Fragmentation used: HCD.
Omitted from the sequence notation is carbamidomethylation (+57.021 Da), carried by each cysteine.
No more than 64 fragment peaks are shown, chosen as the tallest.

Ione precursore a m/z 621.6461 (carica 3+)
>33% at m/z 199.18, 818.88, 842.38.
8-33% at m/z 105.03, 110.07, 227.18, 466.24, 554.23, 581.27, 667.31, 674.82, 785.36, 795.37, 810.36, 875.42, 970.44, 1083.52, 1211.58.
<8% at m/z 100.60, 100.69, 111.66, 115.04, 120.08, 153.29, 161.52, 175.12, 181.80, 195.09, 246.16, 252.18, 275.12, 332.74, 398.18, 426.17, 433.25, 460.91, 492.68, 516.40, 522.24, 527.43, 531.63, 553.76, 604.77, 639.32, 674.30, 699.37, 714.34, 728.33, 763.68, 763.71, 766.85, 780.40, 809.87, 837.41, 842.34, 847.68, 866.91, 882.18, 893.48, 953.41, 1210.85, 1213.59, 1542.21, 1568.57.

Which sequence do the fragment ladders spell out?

A neutral mass of 1861.916 Da follows from the precursor at m/z 621.6461 with charge 3+.

The y ions, taken from the C-terminus, build up from water plus a proton (19.018):
y1 175.12: +156.10 = R
y2 246.16: +71.04 = A
y4 466.24: +220.08 = a gap (could be G + Y, in either order)
y5 581.27: +115.03 = D
y6 728.33: +147.06 = F
y7 785.36: +57.03 = G
y8 842.38: +57.02 = G
y9 970.44: +128.06 = Q
y10 1083.52: +113.08 = L/I
y11 1211.58: +128.06 = Q
How far from the last y ion to MH+? 651.34 = residues not identified by this step

Take a proton (1.007) as the start and read the b series from the N-terminus:
b2 227.18: +226.17 = perhaps L/I + L/I
b(n) 780.40: +553.22 = residues not identified by this step
b(n) 893.48: +113.08 = L/I

Between the cleavages of b 227.18 and y 1211.58, by the precursor mass: 425.17 = residues not identified by this step

The steps fix <226.17><425.17>QLQGGFD<220.08>AR, where a mass stands for residues that they leave open. Any L could be I.

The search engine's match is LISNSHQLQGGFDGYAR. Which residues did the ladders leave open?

226.17 Da is LI, whose residues add up to 226.168.
425.17 Da is SNSH, whose residues add up to 425.166.
220.08 Da is GY, whose residues add up to 220.085.
Whole peptide: calculated 1861.907 Da, measured 1861.916.

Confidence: almost certain
Explained peaks:
- 175.12: y1
- 246.16: y2
- 466.24: y4
- 581.27: y5
- 728.33: y6
- 785.36: y7
- 842.38: y8
- 970.44: y9
- 1083.52: y10
- 1211.58: y11
- 674.82: y12++
- 818.88: y15++
- 875.42: y16++
- 227.18: b2
- 780.40: b7
- 893.48: b8
- 953.41: y9-NH3
- 766.85: y14-NH3++
- 809.87: y15-H2O++
- 810.36: y15-NH3++
- 866.91: y16-NH3++
- 199.18: a2
- 426.17: SNSH internal
- 110.07: imm(H)
- 120.08: imm(F)